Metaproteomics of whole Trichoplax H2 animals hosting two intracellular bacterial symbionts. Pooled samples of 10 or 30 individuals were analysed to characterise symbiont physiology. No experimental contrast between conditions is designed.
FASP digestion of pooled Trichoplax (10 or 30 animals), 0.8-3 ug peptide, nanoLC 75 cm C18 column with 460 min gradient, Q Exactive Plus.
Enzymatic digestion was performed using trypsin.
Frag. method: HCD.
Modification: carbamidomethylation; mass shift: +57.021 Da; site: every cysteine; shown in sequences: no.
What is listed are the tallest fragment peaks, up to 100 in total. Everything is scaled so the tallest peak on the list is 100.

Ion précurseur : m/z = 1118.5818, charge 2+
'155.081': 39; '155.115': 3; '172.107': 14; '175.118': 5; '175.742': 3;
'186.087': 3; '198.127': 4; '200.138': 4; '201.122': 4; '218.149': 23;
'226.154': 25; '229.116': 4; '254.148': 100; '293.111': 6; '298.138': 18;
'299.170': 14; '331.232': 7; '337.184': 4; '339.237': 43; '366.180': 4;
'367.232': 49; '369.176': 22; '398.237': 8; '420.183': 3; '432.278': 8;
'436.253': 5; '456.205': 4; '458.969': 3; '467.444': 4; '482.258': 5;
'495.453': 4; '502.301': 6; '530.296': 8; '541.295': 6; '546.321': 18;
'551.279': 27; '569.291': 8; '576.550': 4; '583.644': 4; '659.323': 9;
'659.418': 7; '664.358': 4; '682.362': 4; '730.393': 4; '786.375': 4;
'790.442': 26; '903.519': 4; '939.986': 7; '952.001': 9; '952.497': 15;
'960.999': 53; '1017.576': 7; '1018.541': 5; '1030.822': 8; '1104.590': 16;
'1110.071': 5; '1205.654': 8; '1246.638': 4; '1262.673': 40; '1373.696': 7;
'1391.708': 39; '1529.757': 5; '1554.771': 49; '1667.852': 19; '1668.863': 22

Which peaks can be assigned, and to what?
218.149 is y2 +AK, 331.232 is y3 +I, 432.278 is y4 +T, 546.321 is y5 +N, 790.442 is y7 +ML, 903.519 is y8 +I, 1017.576 is y9 +N, 1104.590 is y10 +S, 1205.654 is y11 +T, 1262.673 is y12 +G, 1391.708 is y13 +E, 1554.771 is y14 +Y, 1667.852 is y15 +I, 960.999 is y18(2+) +PGV, 569.291 is b6, 682.362 is b7 +I, 200.138 is y2-18, 201.122 is y2-17, 1373.696 is y13-18, 952.001 is y18-18(2+), 952.497 is y18-17(2+), 298.138 is b3-18, 551.279 is b6-18, 664.358 is b7-18, 541.295 is a6, 1110.071 is p-17(2+), 155.081 is PG internal, 254.148 is PGV internal, 293.111 is YE internal, 367.232 is IPGV internal, 530.296 is PGVIY internal, 1668.863 is y15 13C

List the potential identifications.
DSIPGVIYEGTSNIMLNTIAK
P(correct): 0.98

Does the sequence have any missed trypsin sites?
Zero.

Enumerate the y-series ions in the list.
y2, y3, y4, y5, y7, y8, y9, y10, y11, y12, y13, y14, y15 and y18.